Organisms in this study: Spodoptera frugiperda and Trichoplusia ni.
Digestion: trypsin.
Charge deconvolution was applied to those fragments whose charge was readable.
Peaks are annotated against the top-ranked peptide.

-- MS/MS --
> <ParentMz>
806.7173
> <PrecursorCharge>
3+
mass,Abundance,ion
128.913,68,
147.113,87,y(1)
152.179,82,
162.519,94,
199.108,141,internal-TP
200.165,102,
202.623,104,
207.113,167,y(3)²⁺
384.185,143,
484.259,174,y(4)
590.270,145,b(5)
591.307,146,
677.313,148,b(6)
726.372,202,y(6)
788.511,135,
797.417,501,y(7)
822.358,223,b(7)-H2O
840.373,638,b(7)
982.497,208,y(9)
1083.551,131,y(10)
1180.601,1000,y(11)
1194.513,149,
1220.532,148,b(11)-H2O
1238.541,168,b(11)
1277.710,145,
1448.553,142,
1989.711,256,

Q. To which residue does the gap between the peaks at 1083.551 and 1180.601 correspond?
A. The gap equals 97.050 and corresponds to proline (P), which has a residue mass of 97.053.

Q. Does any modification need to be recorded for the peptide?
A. No, nothing to report.

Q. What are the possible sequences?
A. SFAFHSYPEATPTNAALEAHEK
Chance of being right: 99%

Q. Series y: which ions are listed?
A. y1, y3, y4, y6, y7, y9, y10 and y11.

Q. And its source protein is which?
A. Angiogenic factor with G patch and FHA domains 1 (LOC113504240, A0A7E5WPY7, Trichoplusia ni), residues 188 to 209.

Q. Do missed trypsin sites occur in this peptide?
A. No missed cleavages.

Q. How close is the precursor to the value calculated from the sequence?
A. Calculated m/z 806.7169 implies an error of +0.5 ppm.